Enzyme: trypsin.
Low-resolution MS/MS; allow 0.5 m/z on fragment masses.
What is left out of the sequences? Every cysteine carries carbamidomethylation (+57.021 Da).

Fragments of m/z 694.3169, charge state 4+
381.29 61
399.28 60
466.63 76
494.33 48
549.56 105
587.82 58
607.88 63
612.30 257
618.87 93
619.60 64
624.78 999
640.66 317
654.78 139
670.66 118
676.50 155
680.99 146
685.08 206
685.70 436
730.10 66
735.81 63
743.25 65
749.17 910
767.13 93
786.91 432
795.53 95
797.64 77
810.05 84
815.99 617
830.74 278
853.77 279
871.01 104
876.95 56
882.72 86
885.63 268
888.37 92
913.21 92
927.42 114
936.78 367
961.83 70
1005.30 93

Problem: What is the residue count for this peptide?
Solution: Residues: 24.

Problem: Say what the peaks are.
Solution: {"795.53": "y7", "466.63": "y8++ +H", "730.10": "y12++", "830.74": "y14++ +NS", "888.37": "y15++ +D", "936.78": "y16++ +P", "624.78": "y16+++", "1005.30": "y17++ +H", "670.66": "y17+++", "749.17": "y19+++ +HV", "786.91": "y20+++ +I", "815.99": "y21+++ +S", "853.77": "y22+++ +L", "882.72": "y23+++ +S", "927.42": "y16-H2O++", "399.28": "b4-H2O", "767.13": "b14-H2O++"}

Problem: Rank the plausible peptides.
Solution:
- ESLSIHVHPDNSYAYEHENGQYGK: 99%

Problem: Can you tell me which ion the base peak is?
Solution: At m/z 624.78: y16+++, corresponding to the last 16 residues (PDNSYAYEHENGQYGK), charge 3+.

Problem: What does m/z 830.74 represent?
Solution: At m/z 830.74: y14++, corresponding to the last 14 residues (NSYAYEHENGQYGK), charge 2+.